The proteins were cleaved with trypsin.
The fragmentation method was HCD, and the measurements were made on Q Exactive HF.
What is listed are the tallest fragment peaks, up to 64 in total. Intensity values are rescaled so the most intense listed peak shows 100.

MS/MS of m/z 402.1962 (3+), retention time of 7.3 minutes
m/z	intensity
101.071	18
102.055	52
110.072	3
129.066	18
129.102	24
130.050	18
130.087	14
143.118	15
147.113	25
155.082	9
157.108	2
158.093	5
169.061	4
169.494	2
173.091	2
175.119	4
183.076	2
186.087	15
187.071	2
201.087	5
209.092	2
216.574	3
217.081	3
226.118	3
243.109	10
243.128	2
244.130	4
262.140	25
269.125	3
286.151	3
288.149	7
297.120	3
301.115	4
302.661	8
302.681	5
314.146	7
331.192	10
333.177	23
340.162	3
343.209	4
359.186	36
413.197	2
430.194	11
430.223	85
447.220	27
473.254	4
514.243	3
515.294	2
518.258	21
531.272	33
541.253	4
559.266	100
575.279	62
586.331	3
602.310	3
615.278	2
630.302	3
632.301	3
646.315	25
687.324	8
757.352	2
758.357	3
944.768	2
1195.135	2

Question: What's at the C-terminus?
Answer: Lysine, written K.

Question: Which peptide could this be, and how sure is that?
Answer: RMAAEAGANADK [almost certain]

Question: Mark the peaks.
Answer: [(101.071, "AG-CO internal"), (102.055, "E immonium"), (129.066, "AG internal"), (129.102, "y1-H2O"), (130.087, "y1-NH3"), (147.113, "y1"), (158.093, "AN-CO internal"), (173.091, "AE-CO internal"), (183.076, "AE-H2O internal"), (186.087, "AN internal"), (187.071, "AD internal"), (201.087, "AE internal"), (243.109, "GAN internal"), (244.130, "y2-H2O"), (262.140, "y2"), (288.149, "b2"), (301.115, "NAD internal"), (314.146, "AGAN internal"), (331.192, "a3"), (333.177, "y3"), (359.186, "b3"), (413.197, "b4-NH3"), (430.194, "y4-NH3"), (430.223, "b4"), (447.220, "y4"), (518.258, "y5"), (531.272, "a5"), (541.253, "b5-H2O"), (559.266, "b5"), (575.279, "y6"), (602.310, "a6"), (630.302, "b6"), (646.315, "y7"), (687.324, "b7"), (757.352, "y8-H2O"), (758.357, "b8")]

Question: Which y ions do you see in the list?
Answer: y1, y2, y3, y4, y5, y6 and y7.

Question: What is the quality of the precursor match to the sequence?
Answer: The calculated value is m/z 402.1961, and the resulting error is +0.1 ppm.

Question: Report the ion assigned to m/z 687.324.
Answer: m/z 687.324 is b7: the first 7 residues (RMAAEAG), charge 1+.